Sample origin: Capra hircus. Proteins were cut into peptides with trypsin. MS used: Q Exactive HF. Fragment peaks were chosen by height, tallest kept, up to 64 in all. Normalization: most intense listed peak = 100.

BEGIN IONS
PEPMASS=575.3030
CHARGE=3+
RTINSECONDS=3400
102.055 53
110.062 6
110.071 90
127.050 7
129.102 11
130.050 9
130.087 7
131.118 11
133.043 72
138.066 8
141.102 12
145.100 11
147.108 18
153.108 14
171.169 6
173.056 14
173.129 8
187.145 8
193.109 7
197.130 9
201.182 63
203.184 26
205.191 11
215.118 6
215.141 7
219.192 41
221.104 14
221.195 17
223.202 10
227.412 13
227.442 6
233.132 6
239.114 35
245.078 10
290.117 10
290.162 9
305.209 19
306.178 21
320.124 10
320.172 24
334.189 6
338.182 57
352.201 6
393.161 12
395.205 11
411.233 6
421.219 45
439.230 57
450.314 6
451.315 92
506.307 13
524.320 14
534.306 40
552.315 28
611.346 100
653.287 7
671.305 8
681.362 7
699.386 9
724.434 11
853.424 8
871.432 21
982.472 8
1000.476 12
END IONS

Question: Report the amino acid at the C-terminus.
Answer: Lysine, symbol K.

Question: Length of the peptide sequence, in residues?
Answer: It has 12 residues.

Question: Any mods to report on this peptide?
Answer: Yes, the peptide carries carbamidomethylation on C11 and an iTRAQ 8-plex tag on K12.

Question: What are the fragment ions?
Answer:
ion	m/z
y1	451.315
y2	611.346
y2^2	306.178
y3	724.434
b3	338.182
b4	439.230
b5	552.315
b6	699.386
b8	871.432
b9	1000.476
b3-18	320.172
b4-18	421.219
b5-18	534.306
b8-18	853.424
b9-18	982.472
a2	173.129
a4	411.233
a5	524.320
GD internal	173.056
TL-28 internal	187.145
TL-18 internal	197.130
TL internal	215.141
HT-18 internal	221.104
HT internal	239.114
DE internal	245.078
FGD internal	320.124
LHT-18 internal	334.189
LHT internal	352.201
E immonium	102.055
H immonium	110.071
C(cam) immonium	133.043

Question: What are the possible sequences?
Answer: SLHTLFGDELC[+57.0215]K[+304.2054] [high, 99%]